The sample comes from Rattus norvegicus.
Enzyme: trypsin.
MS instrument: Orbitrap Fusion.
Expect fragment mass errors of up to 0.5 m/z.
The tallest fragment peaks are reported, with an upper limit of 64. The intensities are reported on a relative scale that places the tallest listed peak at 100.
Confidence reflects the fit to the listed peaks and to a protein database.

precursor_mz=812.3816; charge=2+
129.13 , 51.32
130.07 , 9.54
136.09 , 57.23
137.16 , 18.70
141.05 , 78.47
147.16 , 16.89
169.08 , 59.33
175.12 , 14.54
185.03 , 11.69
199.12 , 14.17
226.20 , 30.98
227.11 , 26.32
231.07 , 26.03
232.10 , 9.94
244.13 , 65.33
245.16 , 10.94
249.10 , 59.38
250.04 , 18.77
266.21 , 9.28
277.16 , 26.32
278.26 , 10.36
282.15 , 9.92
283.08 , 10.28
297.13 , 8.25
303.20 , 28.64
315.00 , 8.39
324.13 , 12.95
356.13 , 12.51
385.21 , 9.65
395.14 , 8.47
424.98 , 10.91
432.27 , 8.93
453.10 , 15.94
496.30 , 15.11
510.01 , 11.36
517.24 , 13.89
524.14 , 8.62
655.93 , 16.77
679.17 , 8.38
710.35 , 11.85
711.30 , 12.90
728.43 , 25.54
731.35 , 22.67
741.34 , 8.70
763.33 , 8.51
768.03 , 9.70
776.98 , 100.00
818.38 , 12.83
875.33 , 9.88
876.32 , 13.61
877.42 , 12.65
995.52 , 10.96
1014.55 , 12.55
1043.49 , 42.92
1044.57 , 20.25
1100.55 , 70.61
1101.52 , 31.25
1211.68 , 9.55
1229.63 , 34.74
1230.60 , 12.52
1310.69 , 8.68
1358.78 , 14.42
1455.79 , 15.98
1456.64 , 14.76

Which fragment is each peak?
175.12 -> y1 | 303.20 -> y2 | 432.27 -> y3 | 731.35 -> y6 | 818.38 -> y7 | 1043.49 -> y9 | 1100.55 -> y10 | 1229.63 -> y11 | 1455.79 -> y13 | 728.43 -> y13++ | 776.98 -> y14++ | 169.08 -> b2 | 266.21 -> b3 | 395.14 -> b4 | 524.14 -> b5 | 768.03 -> y14-H2O++ | 875.33 -> b9-H2O | 876.32 -> b9-NH3 | 141.05 -> a2 | 496.30 -> a5 | 1044.57 -> y9 13C | 1101.52 -> y10 13C | 1230.60 -> y11 13C | 1456.64 -> y13 13C

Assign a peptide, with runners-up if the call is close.
APPEEGPQSGLEEQR
Confidence in the match: 99%
Also possible: none close

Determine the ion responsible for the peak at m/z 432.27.
Assignment for m/z 432.27: y3, i.e. the last 3 residues (EQR), charge 1+.

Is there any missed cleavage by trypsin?
The peptide contains none.

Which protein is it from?
Capping protein inhibiting regulator of actin dynamics (Cracd, A0ABK0LCY4), residues 295 to 309.